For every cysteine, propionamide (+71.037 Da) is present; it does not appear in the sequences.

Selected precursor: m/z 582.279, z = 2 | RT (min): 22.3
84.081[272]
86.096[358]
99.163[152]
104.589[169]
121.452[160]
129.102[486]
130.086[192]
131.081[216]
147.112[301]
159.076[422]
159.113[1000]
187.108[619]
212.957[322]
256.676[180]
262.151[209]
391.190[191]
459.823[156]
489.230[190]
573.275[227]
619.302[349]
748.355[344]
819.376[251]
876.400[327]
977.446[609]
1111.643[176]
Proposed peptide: SVTGAEEVESR [confident]
PTMs: none | Chemical formula: C46H78N14O21 | Theoretical neutral mass: 1162.5466 Da | Bond coverage: 7 of 10 | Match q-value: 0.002 | Protein match: Calpain-2 catalytic subunit (CAPN2, Q27971) | Location: 265-275 | Order taken from the database: S1-V2, E7-V8, S10-R11
Annotation: 262.15: y2, 391.19: y3, 619.30: y5, 748.36: y6, 819.38: y7, 876.40: y8, 977.45: y9, 489.23: y9^2, 187.11: b2, 159.11: a2, 573.28: prec-18^2, 131.08: internal TG-28, 159.08: internal TG

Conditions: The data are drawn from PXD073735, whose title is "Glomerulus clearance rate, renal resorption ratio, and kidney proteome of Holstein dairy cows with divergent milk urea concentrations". The sample was taken from Bos taurus. Proteins were cut into peptides with trypsin. Instrument of acquisition: Q Exactive HF.